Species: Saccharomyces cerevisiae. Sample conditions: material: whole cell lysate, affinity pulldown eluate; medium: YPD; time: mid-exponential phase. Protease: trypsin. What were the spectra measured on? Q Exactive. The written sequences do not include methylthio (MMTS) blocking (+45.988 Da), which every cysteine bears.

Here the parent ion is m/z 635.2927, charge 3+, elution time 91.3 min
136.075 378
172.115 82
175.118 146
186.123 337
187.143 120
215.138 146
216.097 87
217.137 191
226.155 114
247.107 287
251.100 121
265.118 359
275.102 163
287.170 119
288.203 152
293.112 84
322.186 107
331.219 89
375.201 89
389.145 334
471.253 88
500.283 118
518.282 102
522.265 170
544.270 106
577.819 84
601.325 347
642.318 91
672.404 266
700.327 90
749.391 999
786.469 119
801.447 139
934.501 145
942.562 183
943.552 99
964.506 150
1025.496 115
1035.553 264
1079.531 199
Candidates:
  EYNVDCVTGKPQVSYR | 0.90
Formula: C81H126N22O27S2
Intensity explained: 52%
Bond coverage: 6 of 15
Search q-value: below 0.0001
Order not shown by the fragments: E1-Y2, N3-D5, C6-V7, G9-K10, P11-Y15
Interpreted peaks: 175.118 is y1; 749.391 is y6; 375.201 is y6²⁺; 934.501 is y8; 1035.553 is y9; 518.282 is y9²⁺; 642.318 is y11²⁺; 293.112 is b2; 275.102 is b2-H2O; 389.145 is b3-H2O; 265.118 is a2; 186.123 is GK internal; 226.155 is KP internal; 251.100 is SY internal; 287.170 is TGK internal; 136.075 is immonium Y
Likely interfering peptide: RITETPKDYEAAIELR/3 at m/z 635.67, with 288.203 is y2; 500.283 is b4; 601.325 is b5; 672.404 is y6; 801.447 is y7; 964.506 is y8; 1079.531 is y9